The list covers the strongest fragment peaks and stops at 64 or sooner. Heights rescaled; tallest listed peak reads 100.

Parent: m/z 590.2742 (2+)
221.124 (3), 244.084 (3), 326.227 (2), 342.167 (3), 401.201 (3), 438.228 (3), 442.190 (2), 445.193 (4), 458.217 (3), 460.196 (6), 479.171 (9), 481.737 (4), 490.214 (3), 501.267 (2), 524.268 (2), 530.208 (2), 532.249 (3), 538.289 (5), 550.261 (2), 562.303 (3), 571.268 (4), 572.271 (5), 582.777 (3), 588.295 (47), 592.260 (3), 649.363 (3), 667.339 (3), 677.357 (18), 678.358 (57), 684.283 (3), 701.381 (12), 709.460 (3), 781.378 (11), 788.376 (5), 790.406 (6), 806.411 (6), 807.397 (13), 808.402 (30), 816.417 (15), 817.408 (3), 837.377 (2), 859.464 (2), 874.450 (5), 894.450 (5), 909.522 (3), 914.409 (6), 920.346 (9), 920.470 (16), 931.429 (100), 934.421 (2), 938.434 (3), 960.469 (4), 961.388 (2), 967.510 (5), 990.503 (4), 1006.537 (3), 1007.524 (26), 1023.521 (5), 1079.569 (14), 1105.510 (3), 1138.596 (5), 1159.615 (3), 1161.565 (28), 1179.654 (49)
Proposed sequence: TFDDLPNETK
Reliability: 0.90
Modified residues: none
Chemical formula: C51H78N12O20
Calculated monoisotopic mass: 1178.5455 Da
Share of listed intensity explained: 32%
Cleavages seen: 4 of 9
Taxon: Periconia digitata
Order not fixed by the main ion series: T1-F2, P6-K10
Identified fragments: 931.43 [y8], 588.30 [y5], 816.42 [y7], 701.38 [y6], 479.17 [b4], 914.41 [y8-NH3], 571.27 [y5-NH3], 592.26 [b5], 442.19 [PNET internal]

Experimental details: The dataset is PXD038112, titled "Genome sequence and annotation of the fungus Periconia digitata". The origin of the sample is Periconia digitata. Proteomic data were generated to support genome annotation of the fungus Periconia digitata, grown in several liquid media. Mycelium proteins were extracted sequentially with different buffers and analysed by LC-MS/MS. Recorded for this sample: strain: Y3 (CNCM I-4278); material: mycelium. Proteolysis was carried out with trypsin. Acquisition instrument: timsTOF Pro.